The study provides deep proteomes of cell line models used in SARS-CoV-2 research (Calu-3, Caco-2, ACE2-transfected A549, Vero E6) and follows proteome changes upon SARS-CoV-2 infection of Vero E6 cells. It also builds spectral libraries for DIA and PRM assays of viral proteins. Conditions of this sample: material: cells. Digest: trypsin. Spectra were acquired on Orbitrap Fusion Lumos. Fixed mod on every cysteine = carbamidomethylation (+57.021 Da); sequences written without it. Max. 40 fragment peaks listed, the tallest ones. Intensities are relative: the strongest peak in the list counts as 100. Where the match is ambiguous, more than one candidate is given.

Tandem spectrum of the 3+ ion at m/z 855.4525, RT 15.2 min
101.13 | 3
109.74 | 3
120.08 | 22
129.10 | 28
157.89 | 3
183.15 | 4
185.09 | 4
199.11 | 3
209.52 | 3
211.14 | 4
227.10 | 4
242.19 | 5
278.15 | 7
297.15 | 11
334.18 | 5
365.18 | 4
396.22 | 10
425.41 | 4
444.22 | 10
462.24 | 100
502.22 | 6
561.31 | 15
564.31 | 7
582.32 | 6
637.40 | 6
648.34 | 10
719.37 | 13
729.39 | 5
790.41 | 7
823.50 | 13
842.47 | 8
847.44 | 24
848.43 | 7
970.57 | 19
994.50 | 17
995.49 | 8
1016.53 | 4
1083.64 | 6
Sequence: KIPAGAVSVFLGDTDVFGAASVPSMK 0.99
PTMs: none | Chemical formula: C116H186N28O35S | Mass error: +0.0 ppm | Intensity explained: 82% | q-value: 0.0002 | Order not fixed by the main ion series: K1-I2, P3-V7, S8-V9, G12-V16, M25-K26
What each peak is:
278.15  y2
365.18  y3
462.24  y4
561.31  y5
648.34  y6
719.37  y7
790.41  y8
847.44  y9
994.50  y10
242.19  b2
637.40  b7
823.50  b9
970.57  b10
1083.64  b11
129.10  y1-H2O
444.22  y4-H2O
183.15  int(IP-CO)
185.09  int(PS)
211.14  int(IP)
297.15  int(PAGA)
334.18  int(SVF)
396.22  int(PAGAV)
120.08  imm(F)